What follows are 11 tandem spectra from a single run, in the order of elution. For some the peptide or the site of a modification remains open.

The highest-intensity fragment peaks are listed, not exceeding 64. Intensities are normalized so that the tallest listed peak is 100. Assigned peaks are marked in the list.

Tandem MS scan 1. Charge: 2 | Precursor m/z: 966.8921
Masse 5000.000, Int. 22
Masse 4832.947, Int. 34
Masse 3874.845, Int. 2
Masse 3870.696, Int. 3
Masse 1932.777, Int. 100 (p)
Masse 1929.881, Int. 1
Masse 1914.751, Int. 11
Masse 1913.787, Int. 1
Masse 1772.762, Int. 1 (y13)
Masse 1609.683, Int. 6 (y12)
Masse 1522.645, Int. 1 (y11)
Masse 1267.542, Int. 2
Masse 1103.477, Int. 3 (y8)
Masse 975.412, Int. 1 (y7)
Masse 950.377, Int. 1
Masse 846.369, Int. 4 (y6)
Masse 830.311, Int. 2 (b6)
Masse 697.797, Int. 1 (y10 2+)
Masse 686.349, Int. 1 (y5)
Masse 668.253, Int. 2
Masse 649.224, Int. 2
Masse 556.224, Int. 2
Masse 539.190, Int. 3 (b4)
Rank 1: C(cam)YSQQYQEC(cam)TC(cam)LHR
Confidence in the match: 0.90

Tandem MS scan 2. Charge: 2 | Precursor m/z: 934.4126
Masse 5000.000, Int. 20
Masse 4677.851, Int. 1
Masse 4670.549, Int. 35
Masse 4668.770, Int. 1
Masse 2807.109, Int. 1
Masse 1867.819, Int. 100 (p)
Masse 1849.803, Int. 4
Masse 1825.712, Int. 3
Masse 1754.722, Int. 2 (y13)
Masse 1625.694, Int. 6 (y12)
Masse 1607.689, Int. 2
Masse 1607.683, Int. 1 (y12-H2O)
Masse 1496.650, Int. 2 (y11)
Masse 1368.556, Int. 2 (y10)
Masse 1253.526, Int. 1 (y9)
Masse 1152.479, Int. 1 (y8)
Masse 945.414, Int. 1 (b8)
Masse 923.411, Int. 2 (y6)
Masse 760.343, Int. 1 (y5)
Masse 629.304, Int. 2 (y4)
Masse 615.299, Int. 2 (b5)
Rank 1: IEEKDTNDYMYQYR
Confidence in the match: 0.90

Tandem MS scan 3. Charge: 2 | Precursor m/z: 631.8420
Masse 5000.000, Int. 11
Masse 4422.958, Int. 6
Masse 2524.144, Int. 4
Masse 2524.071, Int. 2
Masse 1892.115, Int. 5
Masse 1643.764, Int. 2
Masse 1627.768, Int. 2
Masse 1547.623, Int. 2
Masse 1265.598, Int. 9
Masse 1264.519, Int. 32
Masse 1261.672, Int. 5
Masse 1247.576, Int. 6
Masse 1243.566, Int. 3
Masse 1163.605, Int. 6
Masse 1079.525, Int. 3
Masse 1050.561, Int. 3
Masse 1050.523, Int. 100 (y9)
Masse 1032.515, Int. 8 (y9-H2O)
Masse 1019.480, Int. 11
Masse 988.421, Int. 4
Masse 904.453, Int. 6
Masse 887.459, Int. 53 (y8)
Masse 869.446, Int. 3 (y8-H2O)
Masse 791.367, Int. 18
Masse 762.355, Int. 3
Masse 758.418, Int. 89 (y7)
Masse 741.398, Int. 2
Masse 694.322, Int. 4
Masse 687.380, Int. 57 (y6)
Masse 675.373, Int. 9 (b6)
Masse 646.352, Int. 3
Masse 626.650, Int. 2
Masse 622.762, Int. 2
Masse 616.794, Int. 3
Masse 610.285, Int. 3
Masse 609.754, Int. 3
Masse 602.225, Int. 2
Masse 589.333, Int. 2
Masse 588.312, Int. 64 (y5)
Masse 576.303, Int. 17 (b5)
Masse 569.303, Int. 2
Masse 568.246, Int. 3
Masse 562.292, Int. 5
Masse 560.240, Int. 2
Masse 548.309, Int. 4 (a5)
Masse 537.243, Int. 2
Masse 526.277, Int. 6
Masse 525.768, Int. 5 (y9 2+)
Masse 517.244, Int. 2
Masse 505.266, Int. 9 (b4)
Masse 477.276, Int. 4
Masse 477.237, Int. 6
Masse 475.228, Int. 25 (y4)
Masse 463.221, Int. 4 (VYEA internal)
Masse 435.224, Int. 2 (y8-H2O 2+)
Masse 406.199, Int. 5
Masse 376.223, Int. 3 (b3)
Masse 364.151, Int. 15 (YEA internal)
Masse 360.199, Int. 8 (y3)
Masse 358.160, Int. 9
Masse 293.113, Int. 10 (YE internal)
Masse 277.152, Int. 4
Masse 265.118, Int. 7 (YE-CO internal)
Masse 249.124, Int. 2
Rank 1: IVYEAVLDANR
Confidence in the match: 0.98

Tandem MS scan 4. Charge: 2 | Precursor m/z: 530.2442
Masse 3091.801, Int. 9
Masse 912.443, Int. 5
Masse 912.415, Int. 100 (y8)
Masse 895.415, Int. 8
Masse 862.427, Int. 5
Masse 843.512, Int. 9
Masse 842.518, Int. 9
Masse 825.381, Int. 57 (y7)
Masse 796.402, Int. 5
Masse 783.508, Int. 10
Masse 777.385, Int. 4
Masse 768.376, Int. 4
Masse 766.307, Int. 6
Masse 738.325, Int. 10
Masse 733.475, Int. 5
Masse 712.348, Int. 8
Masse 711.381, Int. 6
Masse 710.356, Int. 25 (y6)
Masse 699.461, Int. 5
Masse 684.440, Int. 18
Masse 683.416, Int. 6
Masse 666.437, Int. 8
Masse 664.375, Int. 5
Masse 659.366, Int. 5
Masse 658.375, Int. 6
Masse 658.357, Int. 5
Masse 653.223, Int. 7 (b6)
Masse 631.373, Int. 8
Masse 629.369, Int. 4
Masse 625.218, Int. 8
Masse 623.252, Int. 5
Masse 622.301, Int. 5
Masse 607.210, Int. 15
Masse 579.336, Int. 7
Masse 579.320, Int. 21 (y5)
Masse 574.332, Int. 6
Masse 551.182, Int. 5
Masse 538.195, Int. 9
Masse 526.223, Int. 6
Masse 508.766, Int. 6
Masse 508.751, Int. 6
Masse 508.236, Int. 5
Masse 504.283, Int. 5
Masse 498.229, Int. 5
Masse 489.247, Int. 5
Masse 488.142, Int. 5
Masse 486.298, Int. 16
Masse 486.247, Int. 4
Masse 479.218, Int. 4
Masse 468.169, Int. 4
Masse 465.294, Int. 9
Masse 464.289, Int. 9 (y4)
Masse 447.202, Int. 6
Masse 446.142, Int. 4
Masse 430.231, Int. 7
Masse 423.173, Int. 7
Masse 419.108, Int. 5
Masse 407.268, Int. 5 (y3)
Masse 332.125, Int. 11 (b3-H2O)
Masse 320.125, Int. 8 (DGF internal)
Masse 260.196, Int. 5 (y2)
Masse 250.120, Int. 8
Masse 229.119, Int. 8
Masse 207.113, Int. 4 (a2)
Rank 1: FSDMDGFLK
Confidence in the match: 0.99

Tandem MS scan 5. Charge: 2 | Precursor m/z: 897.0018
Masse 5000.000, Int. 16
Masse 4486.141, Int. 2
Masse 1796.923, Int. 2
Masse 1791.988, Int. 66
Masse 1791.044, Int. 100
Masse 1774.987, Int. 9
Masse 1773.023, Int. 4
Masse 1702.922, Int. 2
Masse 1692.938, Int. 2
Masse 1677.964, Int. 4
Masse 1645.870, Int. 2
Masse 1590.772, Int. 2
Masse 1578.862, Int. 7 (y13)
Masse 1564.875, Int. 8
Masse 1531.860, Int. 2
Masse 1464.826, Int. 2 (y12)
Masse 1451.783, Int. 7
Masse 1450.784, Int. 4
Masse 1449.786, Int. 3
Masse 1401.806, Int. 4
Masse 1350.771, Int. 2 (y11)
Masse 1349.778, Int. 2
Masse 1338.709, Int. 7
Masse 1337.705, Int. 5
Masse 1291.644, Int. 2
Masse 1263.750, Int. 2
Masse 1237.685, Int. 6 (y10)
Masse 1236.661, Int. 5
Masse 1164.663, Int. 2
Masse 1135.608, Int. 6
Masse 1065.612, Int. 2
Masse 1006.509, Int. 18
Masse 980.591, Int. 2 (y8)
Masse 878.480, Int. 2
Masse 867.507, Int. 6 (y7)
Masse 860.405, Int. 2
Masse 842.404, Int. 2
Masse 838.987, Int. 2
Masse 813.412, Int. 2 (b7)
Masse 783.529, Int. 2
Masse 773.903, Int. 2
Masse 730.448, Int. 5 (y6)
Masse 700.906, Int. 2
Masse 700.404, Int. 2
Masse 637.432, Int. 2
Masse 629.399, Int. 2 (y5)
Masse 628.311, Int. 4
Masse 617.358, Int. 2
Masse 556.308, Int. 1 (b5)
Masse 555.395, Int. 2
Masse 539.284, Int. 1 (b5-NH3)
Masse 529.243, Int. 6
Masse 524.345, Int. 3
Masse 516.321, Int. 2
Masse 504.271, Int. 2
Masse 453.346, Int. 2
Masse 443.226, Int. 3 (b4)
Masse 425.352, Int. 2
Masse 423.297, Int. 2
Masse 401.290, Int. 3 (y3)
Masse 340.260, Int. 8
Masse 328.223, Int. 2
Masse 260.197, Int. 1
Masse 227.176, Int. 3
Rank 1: TLNNIQELHTLDIIR
Confidence in the match: 0.90

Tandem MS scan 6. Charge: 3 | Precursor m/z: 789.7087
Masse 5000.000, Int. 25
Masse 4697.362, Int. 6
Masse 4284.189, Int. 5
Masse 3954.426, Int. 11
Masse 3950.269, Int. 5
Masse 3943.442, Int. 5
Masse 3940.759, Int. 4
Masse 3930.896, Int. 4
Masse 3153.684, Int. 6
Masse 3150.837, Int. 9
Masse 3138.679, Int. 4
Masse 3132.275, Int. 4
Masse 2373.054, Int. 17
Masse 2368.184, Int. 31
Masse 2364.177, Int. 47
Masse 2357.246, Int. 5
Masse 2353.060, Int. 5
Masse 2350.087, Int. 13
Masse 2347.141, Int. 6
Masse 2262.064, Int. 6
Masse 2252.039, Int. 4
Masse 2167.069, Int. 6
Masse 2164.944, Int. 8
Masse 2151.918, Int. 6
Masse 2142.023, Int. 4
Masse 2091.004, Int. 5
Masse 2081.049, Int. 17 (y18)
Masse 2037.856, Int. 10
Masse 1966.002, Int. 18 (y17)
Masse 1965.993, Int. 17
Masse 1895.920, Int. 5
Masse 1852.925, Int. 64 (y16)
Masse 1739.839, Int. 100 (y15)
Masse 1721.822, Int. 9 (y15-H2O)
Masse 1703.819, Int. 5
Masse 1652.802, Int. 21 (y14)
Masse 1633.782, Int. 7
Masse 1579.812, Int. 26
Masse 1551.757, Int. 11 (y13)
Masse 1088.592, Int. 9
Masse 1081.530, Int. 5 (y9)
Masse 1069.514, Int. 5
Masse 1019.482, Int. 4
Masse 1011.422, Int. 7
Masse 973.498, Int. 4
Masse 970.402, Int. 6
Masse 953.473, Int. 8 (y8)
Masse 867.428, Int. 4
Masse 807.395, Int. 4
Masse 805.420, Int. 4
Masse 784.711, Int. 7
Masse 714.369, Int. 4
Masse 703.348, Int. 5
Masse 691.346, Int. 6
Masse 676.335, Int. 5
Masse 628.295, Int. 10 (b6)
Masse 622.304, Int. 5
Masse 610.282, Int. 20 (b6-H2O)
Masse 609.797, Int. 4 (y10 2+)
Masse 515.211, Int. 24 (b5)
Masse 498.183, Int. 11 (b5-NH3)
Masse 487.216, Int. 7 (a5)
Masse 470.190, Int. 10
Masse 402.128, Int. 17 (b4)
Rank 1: DGNDLLSTFSVHQSYLANTER
Confidence in the match: 0.90

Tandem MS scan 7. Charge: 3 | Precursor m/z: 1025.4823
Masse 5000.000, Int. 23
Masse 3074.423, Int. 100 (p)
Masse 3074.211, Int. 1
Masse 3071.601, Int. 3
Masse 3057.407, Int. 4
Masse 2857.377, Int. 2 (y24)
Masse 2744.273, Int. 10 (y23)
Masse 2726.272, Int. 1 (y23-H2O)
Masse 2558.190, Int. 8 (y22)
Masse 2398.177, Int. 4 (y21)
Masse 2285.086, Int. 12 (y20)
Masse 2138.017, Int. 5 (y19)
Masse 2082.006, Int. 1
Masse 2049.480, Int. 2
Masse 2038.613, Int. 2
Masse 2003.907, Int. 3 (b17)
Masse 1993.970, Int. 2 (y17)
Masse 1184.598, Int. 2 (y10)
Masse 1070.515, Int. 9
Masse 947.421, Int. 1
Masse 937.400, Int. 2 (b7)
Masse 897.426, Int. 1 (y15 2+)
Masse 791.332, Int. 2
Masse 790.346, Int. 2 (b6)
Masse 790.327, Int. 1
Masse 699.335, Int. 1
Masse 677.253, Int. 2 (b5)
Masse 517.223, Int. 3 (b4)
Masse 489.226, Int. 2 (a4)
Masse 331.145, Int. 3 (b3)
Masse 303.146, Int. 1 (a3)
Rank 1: C(cam)GIWC(cam)IFGSTVDTHQQIPGC(cam)FNIAHR
Confidence in the match: 0.90

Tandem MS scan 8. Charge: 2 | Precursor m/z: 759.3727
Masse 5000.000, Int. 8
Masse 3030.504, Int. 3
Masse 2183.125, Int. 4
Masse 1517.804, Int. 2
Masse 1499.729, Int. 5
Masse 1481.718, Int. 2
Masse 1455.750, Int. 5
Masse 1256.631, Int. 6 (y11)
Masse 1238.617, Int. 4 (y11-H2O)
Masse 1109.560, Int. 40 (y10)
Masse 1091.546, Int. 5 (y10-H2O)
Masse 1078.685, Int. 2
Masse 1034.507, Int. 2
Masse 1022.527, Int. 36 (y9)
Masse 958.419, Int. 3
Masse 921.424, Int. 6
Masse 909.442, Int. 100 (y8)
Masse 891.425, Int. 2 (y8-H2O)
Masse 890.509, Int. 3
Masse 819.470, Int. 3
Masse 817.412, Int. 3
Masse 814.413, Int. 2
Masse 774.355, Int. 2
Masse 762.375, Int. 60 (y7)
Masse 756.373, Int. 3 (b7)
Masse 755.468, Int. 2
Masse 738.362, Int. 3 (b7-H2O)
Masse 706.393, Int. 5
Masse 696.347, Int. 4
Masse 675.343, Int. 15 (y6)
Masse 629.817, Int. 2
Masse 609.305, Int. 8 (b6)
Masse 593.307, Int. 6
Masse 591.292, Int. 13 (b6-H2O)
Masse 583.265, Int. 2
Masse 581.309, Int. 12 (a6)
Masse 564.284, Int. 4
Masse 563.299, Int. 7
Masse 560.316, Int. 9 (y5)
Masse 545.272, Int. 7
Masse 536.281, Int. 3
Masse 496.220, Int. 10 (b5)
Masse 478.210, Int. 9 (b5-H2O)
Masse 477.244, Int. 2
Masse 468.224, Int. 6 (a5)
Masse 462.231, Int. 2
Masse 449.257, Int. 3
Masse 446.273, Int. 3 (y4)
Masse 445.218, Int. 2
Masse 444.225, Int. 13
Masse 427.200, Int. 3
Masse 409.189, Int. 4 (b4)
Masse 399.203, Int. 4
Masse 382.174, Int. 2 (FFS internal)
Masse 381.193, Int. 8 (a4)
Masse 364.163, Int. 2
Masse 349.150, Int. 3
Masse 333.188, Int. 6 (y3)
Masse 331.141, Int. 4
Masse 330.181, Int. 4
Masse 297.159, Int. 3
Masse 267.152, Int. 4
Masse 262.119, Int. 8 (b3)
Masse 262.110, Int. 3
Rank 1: GGFFSIFSDNITGR
Confidence in the match: 0.65
Not ruled out: GGFFSLFSDNITGR (0.35)

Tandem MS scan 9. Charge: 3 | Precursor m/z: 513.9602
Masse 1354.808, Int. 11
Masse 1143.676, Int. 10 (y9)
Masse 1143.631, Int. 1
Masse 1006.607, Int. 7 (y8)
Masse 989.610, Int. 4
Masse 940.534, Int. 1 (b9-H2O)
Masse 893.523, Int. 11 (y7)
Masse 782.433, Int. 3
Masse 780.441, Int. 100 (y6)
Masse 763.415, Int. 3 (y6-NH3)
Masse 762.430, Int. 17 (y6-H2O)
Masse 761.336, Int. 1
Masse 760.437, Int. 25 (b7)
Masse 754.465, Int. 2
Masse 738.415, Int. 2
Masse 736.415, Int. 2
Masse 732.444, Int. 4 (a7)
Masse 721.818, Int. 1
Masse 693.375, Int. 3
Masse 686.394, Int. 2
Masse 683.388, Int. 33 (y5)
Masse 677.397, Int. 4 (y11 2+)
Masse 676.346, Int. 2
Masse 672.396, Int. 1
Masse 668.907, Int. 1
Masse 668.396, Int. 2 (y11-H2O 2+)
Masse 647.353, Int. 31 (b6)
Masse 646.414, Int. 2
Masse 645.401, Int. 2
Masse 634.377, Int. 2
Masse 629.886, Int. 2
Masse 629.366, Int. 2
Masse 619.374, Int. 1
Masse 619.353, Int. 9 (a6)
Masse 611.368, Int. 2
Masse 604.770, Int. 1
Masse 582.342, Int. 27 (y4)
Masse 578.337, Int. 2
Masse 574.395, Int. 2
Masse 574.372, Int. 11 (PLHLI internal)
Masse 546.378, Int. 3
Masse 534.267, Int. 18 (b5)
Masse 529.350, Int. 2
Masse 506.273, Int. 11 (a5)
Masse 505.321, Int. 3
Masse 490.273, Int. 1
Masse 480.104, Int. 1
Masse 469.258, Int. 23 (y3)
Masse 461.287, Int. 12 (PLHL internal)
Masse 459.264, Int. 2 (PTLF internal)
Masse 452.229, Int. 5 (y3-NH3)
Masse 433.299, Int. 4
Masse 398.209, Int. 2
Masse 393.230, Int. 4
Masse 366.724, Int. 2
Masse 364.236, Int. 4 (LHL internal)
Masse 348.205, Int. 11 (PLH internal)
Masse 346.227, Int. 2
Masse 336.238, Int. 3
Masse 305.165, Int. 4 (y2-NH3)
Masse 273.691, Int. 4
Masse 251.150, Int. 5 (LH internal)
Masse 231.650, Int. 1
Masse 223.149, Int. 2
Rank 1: DAPLHLIPTLFFR
Confidence in the match: 0.50
Not ruled out: DAPLHIIPTLFFR (0.50)

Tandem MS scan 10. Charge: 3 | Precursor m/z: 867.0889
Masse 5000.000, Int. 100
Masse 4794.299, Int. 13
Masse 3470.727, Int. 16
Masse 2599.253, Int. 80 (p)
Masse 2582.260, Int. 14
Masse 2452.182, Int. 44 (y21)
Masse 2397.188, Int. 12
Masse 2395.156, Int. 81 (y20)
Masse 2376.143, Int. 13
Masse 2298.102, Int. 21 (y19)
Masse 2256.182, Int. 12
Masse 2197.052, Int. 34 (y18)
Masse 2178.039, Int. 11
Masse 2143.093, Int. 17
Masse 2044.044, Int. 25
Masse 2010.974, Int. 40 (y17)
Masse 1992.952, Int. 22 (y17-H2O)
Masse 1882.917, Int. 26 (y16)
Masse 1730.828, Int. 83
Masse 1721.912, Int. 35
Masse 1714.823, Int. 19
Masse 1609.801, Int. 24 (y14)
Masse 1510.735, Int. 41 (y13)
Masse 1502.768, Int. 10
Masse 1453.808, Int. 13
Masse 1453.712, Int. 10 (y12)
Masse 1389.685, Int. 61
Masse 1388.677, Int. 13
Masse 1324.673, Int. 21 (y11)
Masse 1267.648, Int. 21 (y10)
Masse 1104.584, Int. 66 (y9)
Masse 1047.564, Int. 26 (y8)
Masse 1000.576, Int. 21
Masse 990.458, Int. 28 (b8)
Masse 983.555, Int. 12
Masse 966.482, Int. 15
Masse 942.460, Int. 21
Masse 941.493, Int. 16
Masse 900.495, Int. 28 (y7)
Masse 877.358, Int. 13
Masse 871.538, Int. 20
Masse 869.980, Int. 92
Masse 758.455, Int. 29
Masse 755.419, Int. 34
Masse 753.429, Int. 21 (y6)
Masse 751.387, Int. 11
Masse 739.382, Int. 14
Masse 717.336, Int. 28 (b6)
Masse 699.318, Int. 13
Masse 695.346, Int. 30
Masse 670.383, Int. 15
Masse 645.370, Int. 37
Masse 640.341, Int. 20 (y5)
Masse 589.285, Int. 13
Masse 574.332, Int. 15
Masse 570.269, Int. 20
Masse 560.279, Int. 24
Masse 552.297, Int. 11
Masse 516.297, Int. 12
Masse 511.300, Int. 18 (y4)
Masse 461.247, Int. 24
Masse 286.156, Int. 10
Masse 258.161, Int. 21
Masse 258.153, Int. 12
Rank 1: FGPTWQC(cam)IVGEGYGFFIEHQVK
Confidence in the match: 0.99

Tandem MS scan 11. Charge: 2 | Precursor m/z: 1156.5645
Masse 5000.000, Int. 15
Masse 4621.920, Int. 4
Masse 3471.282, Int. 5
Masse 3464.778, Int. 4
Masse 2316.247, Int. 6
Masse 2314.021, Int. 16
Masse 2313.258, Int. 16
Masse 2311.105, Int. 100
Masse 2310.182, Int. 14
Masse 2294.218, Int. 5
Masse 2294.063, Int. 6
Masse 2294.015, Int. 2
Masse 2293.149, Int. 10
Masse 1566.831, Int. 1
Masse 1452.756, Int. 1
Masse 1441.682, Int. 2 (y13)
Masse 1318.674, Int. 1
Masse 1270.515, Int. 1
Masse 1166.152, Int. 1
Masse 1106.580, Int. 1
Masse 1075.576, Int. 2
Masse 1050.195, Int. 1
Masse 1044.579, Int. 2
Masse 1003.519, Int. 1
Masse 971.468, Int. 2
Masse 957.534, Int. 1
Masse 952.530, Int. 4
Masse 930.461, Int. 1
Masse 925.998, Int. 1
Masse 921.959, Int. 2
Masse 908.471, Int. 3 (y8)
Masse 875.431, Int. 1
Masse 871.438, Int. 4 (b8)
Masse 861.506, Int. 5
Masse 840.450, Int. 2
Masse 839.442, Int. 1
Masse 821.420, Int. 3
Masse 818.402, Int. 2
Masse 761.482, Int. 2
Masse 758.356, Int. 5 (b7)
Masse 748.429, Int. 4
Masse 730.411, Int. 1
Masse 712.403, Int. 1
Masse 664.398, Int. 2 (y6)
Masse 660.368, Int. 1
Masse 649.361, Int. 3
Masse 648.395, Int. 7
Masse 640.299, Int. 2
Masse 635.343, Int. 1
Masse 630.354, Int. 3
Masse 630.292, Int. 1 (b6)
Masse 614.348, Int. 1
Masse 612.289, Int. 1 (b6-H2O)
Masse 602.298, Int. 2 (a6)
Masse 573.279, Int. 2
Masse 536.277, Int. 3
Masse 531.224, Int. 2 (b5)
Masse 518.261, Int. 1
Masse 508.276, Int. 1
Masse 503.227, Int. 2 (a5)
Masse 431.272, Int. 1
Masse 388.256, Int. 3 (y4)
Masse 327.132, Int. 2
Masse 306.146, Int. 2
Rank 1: WSGAEVQISDMSLEDYILGAK
Confidence in the match: 0.90

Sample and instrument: Sample: Adineta vaga. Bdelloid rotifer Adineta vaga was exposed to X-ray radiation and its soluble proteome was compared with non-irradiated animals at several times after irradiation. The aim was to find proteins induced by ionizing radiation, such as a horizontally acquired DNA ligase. The sample: material: whole animal soluble protein extract. The digestion used trypsin. MS instrument: timsTOF Pro.